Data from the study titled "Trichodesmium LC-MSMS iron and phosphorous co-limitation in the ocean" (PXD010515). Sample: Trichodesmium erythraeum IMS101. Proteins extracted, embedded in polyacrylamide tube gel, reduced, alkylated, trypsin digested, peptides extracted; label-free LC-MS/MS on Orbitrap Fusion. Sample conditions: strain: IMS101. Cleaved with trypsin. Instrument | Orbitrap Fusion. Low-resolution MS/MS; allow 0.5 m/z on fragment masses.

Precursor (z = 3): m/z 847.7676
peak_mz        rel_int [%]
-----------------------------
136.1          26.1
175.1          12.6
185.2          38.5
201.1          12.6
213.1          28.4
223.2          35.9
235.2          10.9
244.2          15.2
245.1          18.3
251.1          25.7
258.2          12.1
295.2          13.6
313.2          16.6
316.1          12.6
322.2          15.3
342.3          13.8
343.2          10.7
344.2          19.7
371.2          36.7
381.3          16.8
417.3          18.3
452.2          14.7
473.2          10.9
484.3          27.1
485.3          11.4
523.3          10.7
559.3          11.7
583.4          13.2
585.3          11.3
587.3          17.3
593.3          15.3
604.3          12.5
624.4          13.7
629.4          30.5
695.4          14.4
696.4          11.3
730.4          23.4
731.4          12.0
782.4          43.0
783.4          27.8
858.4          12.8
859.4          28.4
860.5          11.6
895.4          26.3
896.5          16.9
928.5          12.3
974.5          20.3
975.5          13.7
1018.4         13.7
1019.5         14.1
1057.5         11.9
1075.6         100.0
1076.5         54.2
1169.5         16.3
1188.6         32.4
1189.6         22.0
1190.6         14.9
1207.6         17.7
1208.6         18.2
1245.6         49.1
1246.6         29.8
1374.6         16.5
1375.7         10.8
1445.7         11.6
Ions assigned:
* 136.1 = immonium Y
* 185.2 = a2
* 213.1 = b2
* 342.3 = b3
* 381.3 = y3
* 452.2 = y4
* 523.3 = y5
* 604.3 = y12^2+
* 624.4 = y6
* 695.4 = y7
* 782.4 = y8
* 783.4 = y8 isotope
* 895.4 = y9
* 896.5 = y9 isotope
* 928.5 = b9
* 1207.6 = y12
Likeliest peptide: LVEPFVSGVYAGDPSQLSATAAFSK
Match probability: 90%
Theoretical neutral mass: 2540.2799 Da; Intensity explained: 25%; Organism: Trichodesmium erythraeum